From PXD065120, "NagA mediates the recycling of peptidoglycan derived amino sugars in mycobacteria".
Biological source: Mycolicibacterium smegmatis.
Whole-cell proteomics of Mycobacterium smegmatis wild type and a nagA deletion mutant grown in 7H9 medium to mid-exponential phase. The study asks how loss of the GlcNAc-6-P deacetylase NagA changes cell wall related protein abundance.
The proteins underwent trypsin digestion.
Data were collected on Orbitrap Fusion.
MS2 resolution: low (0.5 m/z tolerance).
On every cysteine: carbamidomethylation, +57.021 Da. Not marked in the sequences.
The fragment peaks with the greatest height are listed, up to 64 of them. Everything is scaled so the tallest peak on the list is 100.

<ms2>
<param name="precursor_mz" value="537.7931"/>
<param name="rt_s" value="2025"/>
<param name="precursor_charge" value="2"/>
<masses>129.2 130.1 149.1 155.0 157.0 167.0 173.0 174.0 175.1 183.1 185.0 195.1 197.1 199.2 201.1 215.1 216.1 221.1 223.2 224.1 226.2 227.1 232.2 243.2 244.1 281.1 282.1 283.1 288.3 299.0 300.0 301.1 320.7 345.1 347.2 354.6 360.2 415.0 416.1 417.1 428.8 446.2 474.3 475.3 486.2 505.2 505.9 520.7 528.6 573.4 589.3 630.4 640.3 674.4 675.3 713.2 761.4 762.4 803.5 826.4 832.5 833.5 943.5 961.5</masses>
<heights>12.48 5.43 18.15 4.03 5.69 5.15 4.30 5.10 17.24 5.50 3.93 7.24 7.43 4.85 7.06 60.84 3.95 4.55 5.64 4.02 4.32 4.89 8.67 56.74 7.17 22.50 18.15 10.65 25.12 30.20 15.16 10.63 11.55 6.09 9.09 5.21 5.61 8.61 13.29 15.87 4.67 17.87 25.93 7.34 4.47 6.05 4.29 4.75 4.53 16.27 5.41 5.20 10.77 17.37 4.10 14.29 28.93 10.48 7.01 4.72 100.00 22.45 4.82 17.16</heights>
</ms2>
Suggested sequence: LEASTVGEIR (almost certain, 99%)
PTMs: none; Chemical formula: C45H79N13O17; Theoretical neutral mass: 1073.5717 Da; Backbone bonds with an ion: 8 of 9; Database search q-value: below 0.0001
Identified fragments: 175.1 [y(1)+ +R], 288.3 [y(2)+ +I], 474.3 [y(4)+ +GE], 573.4 [y(5)+ +V], 674.4 [y(6)+ +T], 761.4 [y(7)+ +S], 832.5 [y(8)+ +A], 961.5 [y(9)+ +E], 243.2 [b(2)+ +LE], 157.0 [y(1)-H2O+], 943.5 [y(9)-H2O+], 640.3 [b(7)-H2O+], 215.1 [a(2)+], 630.4 [a(7)+], 475.3 [y(4)+ M+1], 675.3 [y(6)+ M+1], 762.4 [y(7)+ M+1], 833.5 [y(8)+ M+1]